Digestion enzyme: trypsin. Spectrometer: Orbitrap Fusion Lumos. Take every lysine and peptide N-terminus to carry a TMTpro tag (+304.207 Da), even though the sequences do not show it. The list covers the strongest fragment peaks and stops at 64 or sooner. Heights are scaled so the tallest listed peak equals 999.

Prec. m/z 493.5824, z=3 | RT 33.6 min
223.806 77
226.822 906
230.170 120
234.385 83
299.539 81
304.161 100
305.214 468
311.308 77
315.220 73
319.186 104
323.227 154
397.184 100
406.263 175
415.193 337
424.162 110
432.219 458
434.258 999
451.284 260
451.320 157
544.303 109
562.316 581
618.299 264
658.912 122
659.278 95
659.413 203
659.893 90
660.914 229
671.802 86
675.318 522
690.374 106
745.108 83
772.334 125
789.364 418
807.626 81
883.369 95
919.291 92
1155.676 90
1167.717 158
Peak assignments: 304.161: y2; 432.219: y3; 618.299: y4; 675.318: y5; 789.364: y6; 434.258: b1; 562.316: b2; 690.374: b3; 415.193: y3-17; 772.334: y6-17; 544.303: b2-18; 406.263: a1; 305.214: tag ion
First choice: EQQNGWQER - 0.99
PTMs: only the fixed ones; Calculated mass: 1477.7234 Da; Share of listed intensity explained: 56%; Bond coverage: 7 of 8; Precursor neutral mass: 1477.725 Da